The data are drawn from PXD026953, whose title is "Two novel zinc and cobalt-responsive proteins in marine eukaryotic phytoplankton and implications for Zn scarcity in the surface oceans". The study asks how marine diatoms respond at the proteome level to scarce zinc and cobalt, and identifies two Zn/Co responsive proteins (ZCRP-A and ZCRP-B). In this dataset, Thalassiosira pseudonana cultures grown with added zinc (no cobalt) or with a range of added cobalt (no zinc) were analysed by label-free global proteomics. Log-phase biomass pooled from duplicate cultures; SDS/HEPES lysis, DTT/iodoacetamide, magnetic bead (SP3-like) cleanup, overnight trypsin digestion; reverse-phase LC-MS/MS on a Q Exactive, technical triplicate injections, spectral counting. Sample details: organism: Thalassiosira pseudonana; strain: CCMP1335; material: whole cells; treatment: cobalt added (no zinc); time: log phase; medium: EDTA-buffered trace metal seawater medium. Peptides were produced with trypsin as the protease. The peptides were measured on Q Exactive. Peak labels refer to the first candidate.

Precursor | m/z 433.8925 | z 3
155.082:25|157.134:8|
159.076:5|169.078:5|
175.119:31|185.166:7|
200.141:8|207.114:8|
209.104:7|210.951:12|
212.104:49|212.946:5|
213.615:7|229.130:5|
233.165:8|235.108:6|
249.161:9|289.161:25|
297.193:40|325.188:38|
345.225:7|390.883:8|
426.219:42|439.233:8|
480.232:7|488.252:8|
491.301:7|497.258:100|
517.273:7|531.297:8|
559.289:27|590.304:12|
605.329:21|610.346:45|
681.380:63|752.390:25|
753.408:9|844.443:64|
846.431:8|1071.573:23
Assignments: y1 175.119; y2 289.161; y3 426.219; y3++ 213.615; y4 497.258; y5 610.346; y6 681.380; y7 844.443; y10 1071.573; y4-NH3 480.232; internal-PG 155.082; internal-YA-CO 207.114; internal-AH 209.104; internal-PGG 212.104; internal-YA 235.108; internal-PGGI 325.188; internal-PGGIY 488.252; internal-PGGIYA 559.289
Top candidate: MPGGIYAIAHNR
ID confidence: very strong, 99%
Monoisotopic mass: 1298.6554 Da | Precursor mass error: +0.2 ppm | Matched intensity: 71% | Bond coverage: 8 of 11 | Protein: Uncharacterized protein (THAPSDRAFT_25840, B8CG97) | Position in protein: 84-95 | Residues the ladder does not order: M1-P2, G3-I5